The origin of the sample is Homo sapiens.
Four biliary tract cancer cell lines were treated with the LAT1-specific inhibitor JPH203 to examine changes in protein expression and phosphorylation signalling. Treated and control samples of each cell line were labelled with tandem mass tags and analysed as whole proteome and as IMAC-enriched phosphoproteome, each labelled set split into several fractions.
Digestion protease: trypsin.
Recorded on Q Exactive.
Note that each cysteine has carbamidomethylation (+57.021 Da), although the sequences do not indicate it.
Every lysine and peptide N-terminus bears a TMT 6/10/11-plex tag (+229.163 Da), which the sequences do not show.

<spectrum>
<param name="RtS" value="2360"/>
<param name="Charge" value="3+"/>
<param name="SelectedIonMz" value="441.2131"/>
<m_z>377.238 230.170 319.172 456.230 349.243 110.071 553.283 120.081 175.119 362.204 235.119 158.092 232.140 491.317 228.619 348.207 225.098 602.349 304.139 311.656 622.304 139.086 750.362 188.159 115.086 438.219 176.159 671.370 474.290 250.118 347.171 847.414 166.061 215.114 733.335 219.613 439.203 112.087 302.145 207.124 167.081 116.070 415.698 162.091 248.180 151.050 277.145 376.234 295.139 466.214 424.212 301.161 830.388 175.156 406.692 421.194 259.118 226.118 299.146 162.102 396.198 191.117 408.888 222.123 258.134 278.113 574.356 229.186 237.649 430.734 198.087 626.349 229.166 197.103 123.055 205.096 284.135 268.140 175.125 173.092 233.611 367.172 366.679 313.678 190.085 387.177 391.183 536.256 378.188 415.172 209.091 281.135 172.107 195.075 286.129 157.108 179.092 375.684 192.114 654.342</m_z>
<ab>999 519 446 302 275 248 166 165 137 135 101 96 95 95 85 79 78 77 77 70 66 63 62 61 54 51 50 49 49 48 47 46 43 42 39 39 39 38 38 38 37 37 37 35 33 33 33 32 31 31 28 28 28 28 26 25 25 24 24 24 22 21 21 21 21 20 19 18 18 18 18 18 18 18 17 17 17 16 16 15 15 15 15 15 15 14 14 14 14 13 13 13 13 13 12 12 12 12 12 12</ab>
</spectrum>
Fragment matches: 175.119 [y(1)], 232.140 [y(2)], 319.172 [y(3)], 456.230 [y(4)], 228.619 [y(4)(2+)], 553.283 [y(5)], 277.145 [y(5)(2+)], 377.238 [b(1)], 474.290 [b(2)], 602.349 [b(3)], 157.108 [y(1)-H2O], 158.092 [y(1)-NH3], 215.114 [y(2)-NH3], 301.161 [y(3)-H2O], 302.145 [y(3)-NH3], 438.219 [y(4)-H2O], 439.203 [y(4)-NH3], 219.613 [y(4)-H2O(2+)], 536.256 [y(5)-NH3], 268.140 [y(5)-H2O(2+)], 622.304 [y(6)-H3PO4], 311.656 [y(6)-H3PO4(2+)], 750.362 [y(7)-H3PO4], 375.684 [y(7)-H3PO4(2+)], 847.414 [y(8)-H3PO4], 424.212 [y(8)-H3PO4(2+)], 671.370 [b(4)-H3PO4], 349.243 [a(1)], 574.356 [a(3)], 197.103 [internal HS-CO], 207.124 [internal PH-CO], 225.098 [internal HS], 226.118 [internal PQ], 235.119 [internal PH], 110.071 [imm(H)], 112.087 [imm(R-NH3)], 120.081 [imm(F)], 230.170 [intact tag]
Ranking:
1) FPQS(+79.97)PHSGR: 99%
Chemical formula: C52[13C]4H86N16[15N]O18P
Precursor mass error: -0.3 ppm
Intensity explained: 72%
Cleavages seen: 8 of 8
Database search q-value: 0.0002
Protein match: Protein Shroom2 (SHROOM2, Q13796)
Location: 419-427
Taxon: Homo sapiens
Observed mass: 1320.617 Da
Residues whose order the peaks leave open: none